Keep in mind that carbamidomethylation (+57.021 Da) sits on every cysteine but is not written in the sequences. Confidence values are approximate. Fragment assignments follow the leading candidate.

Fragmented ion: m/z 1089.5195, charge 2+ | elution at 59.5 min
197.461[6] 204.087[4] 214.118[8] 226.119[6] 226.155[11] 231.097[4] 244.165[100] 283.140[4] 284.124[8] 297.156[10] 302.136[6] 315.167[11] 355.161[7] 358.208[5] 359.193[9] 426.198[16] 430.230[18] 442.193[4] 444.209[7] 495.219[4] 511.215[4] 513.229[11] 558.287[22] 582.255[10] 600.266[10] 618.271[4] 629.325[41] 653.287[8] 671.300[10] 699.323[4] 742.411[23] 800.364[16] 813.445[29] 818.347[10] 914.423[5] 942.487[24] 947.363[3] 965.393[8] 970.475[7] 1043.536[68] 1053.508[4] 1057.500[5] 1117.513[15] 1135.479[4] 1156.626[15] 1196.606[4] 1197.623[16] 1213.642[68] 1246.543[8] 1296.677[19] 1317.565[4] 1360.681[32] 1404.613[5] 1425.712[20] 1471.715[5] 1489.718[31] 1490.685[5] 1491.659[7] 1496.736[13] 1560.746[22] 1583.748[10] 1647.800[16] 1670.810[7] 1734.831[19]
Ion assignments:
b3 214.118
y2-H2O 226.155
int. TE 231.097
y2 244.165
int. ADP 284.124
b4-H2O 297.156
int. ATE 302.136
b4 315.167
y3 359.193
b5-H2O 426.198
y4 430.230
b5 444.209
b6-H2O 513.229
y5 558.287
b7-H2O 600.266
b7 618.271
y6 629.325
b8-H2O 671.300
y7 742.411
y8 813.445
b9 818.347
y9 942.487
b10 965.393
y10 1043.536
b12 1135.479
y11 1156.626
y12-NH3 1196.606
y12 1213.642
y13-CH4SO 1296.677
y13 1360.681
y14-CH4SO 1425.712
y14-H2O 1471.715
y14 1489.718
y15 1560.746
y16 1647.800
y17 1734.831
Top hit: AAATESSAEM[Oxidation]GLTEALAQADPK 99%
Mods: oxidation on M10 | Molecular formula: C89H148N24O37S | Error: +4.0 ppm | Intensity explained: 79% | Cleavages seen: 18 of 21 | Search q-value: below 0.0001 | Protein match: Glycylpeptide N-tetradecanoyltransferase (SMACR_07452, A0A8S8ZCQ8) | Protein's organism: Sordaria macrospora | Measured neutral mass: 2177.024 Da

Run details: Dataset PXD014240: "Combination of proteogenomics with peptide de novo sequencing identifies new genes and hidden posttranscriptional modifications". Species sampled: Sordaria macrospora. Experimental condition: strain: R19027 (wild type); genotype: wild type; genome: PRJNA391581; material: mycelium; time: 7 days; medium: BMM liquid medium; method: trypsin digestion, pH 8. Digested with trypsin.